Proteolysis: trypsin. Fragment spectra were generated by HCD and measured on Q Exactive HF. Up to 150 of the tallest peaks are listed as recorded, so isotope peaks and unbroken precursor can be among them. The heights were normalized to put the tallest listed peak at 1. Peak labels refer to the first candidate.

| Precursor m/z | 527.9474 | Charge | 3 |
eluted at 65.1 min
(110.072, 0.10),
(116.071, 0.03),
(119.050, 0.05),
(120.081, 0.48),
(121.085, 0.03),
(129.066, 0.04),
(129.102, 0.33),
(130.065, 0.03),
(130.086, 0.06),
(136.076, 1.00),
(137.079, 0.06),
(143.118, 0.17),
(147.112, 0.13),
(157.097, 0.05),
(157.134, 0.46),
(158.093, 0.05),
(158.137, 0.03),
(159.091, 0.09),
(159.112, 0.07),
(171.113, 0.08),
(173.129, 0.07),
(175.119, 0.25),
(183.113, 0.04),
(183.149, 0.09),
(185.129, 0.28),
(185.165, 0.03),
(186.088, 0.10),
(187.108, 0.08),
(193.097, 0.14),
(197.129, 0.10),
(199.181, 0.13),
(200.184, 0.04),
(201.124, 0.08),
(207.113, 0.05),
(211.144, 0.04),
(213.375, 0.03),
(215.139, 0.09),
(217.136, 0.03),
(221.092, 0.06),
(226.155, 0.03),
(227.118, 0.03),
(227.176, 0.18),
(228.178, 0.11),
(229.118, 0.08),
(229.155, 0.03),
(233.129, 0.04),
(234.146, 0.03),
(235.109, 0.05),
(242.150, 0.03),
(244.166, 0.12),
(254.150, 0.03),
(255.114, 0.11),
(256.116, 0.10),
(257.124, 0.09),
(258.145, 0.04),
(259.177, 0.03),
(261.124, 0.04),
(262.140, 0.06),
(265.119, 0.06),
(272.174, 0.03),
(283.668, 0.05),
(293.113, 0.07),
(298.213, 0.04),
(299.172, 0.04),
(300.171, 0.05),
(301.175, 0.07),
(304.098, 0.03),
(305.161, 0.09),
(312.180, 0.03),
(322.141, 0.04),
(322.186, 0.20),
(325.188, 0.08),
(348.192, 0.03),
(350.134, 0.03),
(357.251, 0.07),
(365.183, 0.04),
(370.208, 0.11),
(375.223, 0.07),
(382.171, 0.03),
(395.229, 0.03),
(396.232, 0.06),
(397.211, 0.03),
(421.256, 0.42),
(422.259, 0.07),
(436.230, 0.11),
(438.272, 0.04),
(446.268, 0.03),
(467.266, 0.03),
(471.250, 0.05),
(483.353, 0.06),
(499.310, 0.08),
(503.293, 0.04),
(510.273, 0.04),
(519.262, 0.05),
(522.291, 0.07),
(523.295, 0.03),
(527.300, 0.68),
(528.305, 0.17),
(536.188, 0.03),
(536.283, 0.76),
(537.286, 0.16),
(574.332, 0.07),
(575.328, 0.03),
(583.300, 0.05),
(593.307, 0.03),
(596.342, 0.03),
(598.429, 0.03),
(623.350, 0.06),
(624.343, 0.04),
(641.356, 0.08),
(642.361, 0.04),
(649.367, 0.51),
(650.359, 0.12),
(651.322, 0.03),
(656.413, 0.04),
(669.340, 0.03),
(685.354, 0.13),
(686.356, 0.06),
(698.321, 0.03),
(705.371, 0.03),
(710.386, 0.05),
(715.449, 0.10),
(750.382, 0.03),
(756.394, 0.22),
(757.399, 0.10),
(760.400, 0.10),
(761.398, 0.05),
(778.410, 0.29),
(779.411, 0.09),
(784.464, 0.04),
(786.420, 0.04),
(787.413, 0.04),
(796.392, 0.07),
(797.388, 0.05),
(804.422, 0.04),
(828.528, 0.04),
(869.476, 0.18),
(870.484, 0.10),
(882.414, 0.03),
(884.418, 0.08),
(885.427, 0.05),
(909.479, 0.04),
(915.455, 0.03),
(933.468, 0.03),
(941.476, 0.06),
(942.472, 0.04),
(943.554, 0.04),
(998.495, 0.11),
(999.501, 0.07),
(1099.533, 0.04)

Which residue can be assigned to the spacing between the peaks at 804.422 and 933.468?
They sit 129.046 apart, and that matches glutamate (E) (residue mass 129.043).

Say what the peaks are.
immonium F (120.081), immonium F isotope (121.085), internal-AG (129.066), immonium Y (136.076), immonium Y isotope (137.079), a2+ (157.134), y1-NH3+ (158.093), a2+ isotope (158.137), y1+ (175.119), b2+ (185.129), internal-GQ (186.088), internal-GY-CO (193.097), internal-LT-H2O (197.129), internal-ID-CO (201.124), internal-LT (215.139), internal-GY (221.092), internal-ID (229.118), b3+ (242.150), internal-AGQ (257.124), internal-YE-CO (265.119), internal-YE (293.113), internal-GQL (299.172), y2-NH3+ (305.161), internal-TGY (322.141), y2+ (322.186), y5++ (325.188), internal-GYE (350.134), b4+ (370.208), y3+ (421.256), y3+ isotope (422.259), y4+ (536.283), y4+ isotope (537.286), b7-H2O+ (623.350), b7+ (641.356), b7+ isotope (642.361), y5+ (649.367), y6-H2O+ (760.400), y6-H2O+ isotope (761.398), y6+ (778.410), y6+ isotope (779.411), b8-H2O+ (786.420), b8+ (804.422), b9-H2O+ (915.455), b9+ (933.468), y7+ (941.476), y7+ isotope (942.472), y8+ (998.495), y8+ isotope (999.501), y9+ (1099.533)

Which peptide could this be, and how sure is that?
LAGQLTGYEIDVFR, probability 0.99

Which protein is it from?
Transcription termination/antitermination protein NusA (nusA, A0A1H4MUA6, Maribacter dokdonensis), residues 330 to 343; it is shared, with other genes numbering 1.

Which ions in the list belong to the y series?
y1, y2, y3, y4, y5, y6, y7, y8 and y9.